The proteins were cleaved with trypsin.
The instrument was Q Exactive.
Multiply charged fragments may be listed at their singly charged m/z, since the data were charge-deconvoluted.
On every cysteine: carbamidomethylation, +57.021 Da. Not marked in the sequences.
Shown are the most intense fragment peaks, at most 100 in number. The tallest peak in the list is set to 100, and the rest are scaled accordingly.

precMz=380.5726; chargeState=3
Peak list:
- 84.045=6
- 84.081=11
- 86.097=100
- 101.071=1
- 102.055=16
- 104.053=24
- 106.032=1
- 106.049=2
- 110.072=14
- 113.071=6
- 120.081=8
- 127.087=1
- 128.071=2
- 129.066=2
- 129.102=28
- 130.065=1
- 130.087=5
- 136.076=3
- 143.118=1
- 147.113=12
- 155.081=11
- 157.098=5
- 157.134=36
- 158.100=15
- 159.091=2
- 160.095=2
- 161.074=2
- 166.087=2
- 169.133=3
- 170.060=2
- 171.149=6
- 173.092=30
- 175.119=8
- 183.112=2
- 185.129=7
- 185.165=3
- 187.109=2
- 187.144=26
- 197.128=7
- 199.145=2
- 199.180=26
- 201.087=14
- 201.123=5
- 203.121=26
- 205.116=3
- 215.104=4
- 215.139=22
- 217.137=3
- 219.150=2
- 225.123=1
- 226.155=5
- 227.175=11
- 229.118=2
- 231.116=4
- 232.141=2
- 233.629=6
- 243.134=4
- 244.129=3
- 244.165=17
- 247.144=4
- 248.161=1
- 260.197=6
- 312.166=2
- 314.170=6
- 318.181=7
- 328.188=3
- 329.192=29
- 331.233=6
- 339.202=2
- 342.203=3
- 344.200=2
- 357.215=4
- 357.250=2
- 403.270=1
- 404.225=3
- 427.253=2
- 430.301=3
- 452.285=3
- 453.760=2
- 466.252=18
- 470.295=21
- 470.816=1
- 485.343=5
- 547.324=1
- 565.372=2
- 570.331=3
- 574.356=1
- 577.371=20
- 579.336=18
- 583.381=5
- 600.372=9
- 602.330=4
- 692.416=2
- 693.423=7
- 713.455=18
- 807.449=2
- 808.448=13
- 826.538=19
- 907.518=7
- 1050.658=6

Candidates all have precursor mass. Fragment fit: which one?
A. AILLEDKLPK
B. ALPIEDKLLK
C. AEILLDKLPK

C

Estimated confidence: 99%
Fragment assignments:
147.113,y1
244.165,y2
357.250,y3
485.343,y4
600.372,y5
713.455,y6
826.538,y7
201.087,b2
314.170,b3
427.253,b4
129.102,y1-H2O
130.087,y1-NH3
226.155,y2-H2O
1050.658,y9-H2O
173.092,a2
342.203,int. LLD
357.215,int. LDK
470.295,int. LLDK
84.045,E-H2O immonium
84.081,K-NH3 immonium
86.097,L/I immonium
102.055,E immonium